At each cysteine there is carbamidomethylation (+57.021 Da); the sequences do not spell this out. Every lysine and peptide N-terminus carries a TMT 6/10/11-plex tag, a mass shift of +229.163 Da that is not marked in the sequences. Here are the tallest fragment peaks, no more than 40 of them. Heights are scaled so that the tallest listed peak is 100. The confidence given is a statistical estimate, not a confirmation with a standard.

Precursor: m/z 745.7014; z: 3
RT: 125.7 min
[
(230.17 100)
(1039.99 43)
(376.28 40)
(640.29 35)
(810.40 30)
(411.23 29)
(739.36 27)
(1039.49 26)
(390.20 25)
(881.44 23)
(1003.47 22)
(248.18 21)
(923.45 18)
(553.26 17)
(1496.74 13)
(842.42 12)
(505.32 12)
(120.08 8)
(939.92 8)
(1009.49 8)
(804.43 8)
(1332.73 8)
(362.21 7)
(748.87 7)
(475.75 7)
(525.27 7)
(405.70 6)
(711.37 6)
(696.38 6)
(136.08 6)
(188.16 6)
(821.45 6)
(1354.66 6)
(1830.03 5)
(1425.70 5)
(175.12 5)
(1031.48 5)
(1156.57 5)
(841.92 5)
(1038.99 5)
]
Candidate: CYSVAAQFEECREK
ID confidence: high, 99%
Formula: C90[13C]8H153N23[15N]2O30S2
Calculated monoisotopic mass: 2234.0866 Da
Mass error: -1.9 ppm
Explained intensity: 72%
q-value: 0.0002
Protein's organism: Homo sapiens
Order not fixed by the main ion series: C11-R12
Fragment ions:
120.08,imm. F
136.08,imm. Y
230.17,cleaved tag
362.21,a1
376.28,y1
390.20,b1
411.23,y4²⁺
475.75,y5²⁺
505.32,y2
525.27,a2
553.26,b2
640.29,b3
711.37,a4
739.36,b4
748.87,y10²⁺
804.43,y4-NH3
810.40,b5
821.45,y4
841.92,y12²⁺
881.44,b6
923.45,y13²⁺
1009.49,b7
1156.57,b8
1354.66,y8
1425.70,y9
1496.74,y10

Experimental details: Sample from Homo sapiens. Conditions of this sample: material: lung tissue; clinical group: never-smoker lung adenocarcinoma without EGFR or ALK alteration; extract: tryptic peptides, high-pH reversed-phase fraction, global proteome; fraction: 9. The protein sample was treated with trypsin for digestion. MS/MS on Q Exactive, fragmentation by HCD.